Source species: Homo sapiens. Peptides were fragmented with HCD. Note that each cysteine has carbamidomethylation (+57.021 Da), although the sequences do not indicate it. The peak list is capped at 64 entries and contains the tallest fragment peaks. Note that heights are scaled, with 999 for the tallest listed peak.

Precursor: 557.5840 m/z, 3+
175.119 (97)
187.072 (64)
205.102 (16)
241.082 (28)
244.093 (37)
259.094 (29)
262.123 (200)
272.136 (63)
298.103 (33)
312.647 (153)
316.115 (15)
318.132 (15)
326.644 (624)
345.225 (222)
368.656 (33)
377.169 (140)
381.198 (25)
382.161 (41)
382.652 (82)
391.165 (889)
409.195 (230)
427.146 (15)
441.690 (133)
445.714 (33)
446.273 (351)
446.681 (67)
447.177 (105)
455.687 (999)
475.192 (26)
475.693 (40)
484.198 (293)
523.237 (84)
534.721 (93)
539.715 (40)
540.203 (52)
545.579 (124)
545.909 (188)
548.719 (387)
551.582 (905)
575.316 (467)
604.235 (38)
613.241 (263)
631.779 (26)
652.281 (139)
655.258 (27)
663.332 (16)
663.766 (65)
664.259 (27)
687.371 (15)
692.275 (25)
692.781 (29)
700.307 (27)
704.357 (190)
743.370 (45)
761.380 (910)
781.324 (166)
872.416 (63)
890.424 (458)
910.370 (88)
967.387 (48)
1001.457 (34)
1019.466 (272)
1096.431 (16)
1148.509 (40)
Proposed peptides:
#1 RDHNEEEGEETGLR - 99%
Calculated mass: 1669.7292 Da
Explained intensity: 91%
Organism: Homo sapiens
Neutral mass: 1669.730 Da
Explained peaks: {"175.119": "y1", "345.225": "y3", "446.273": "y4", "575.316": "y5", "704.357": "y6", "761.380": "y7", "381.198": "y7++", "890.424": "y8", "445.714": "y8++", "1019.466": "y9", "1148.509": "y10", "631.779": "y11++", "700.307": "y12++", "272.136": "b2", "409.195": "b3", "205.102": "b3++", "523.237": "b4", "262.123": "b4++", "652.281": "b5", "326.644": "b5++", "781.324": "b6", "391.165": "b6++", "910.370": "b7", "455.687": "b7++", "967.387": "b8", "484.198": "b8++", "1096.431": "b9", "548.719": "b9++", "613.241": "b10++", "663.766": "b11++", "692.275": "b12++", "743.370": "y7-H2O", "872.416": "y8-H2O", "1001.457": "y9-H2O", "318.132": "b5-NH3++", "382.161": "b6-H2O++", "382.652": "b6-NH3++", "446.681": "b7-H2O++", "447.177": "b7-NH3++", "475.192": "b8-H2O++", "539.715": "b9-H2O++", "540.203": "b9-NH3++", "604.235": "b10-H2O++", "655.258": "b11-NH3++", "551.582": "precursor-H2O+++", "187.072": "int EG", "241.082": "int EE-H2O", "244.093": "int NE", "259.094": "int EE", "298.103": "int EEG-H2O", "316.115": "int EEG", "692.781": "b12++ 13C"}